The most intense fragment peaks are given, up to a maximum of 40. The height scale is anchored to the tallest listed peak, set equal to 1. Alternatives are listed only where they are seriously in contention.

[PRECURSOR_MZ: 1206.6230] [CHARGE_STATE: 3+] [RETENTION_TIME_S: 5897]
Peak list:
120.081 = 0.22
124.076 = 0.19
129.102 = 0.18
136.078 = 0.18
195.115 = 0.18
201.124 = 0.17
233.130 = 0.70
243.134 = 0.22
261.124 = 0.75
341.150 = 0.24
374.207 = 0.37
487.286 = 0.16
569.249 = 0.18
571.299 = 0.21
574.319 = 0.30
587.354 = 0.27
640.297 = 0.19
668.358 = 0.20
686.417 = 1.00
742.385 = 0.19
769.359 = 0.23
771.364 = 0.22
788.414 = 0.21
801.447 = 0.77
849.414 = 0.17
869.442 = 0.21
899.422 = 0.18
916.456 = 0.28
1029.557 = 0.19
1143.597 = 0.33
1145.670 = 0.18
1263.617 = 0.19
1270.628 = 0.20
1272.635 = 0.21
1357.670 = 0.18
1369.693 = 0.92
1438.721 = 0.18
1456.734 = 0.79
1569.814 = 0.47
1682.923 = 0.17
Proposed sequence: MKQQGQSGAFTVLEVAPYLLSPENLDDLIARDV
Est. probability: 0.90
Theoretical neutral mass: 3616.8447 Da | Error: +0.7 ppm | Bonds covered: 9 of 32 | Protein match: Meso-diaminopimelate D-dehydrogenase (ddh, P04964) | Species: Corynebacterium glutamicum
Identified fragments: F immonium 120.081; Y immonium 136.078; int TV 201.124; int PY-CO 233.130; int LE 243.134; int PY 261.124; int PYL 374.207; y6 686.417; y7 801.447; y9 1029.557; y10 1143.597; b12 1263.617; y11 1272.635; y12 1369.693; y13-H2O 1438.721; y13 1456.734; y14 1569.814

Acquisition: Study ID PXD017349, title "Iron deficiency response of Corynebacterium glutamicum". The sample derives from Corynebacterium glutamicum ATCC 13032. Conditions of this sample: strain: ATCC 13032; genotype: wild type; material: cells; medium: glucose minimal medium; time: late exponential phase; treatment: regular iron; dose: 36 µM iron. Proteins were cut into peptides with trypsin. MS used: TripleTOF 6600.